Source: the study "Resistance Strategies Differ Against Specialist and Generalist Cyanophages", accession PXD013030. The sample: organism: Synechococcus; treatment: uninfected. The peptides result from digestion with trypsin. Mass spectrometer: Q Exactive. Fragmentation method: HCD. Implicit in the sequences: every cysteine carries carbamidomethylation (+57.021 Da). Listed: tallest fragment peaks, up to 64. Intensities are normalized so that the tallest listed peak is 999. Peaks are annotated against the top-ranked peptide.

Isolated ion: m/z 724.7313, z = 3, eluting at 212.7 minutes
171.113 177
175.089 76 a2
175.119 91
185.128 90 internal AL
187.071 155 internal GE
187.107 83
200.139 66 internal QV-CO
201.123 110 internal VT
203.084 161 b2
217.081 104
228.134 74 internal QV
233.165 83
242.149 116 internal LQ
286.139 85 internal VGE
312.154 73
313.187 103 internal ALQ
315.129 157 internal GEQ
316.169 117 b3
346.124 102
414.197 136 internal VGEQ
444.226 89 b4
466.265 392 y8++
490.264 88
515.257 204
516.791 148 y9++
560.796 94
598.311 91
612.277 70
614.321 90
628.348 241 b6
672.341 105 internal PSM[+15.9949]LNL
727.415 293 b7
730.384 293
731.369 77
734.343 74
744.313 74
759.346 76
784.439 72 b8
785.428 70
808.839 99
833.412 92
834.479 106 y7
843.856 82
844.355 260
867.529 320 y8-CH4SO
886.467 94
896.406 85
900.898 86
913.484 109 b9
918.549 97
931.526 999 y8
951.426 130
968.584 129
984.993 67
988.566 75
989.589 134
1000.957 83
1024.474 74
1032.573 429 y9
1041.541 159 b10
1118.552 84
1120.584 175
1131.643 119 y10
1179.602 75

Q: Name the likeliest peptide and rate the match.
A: MALQALVGEQVTPSM[+15.9949]LNLLK
Reliability: confident, 99%

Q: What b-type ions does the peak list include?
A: b2, b3, b4, b6, b7, b8, b9 and b10.

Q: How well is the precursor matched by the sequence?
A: A theoretical m/z of 724.7304 puts the error at +1.2 ppm.

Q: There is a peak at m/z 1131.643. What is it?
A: For m/z 1131.643, the assignment is y10: the last 10 residues (VTPSMLNLLK), charge 1+.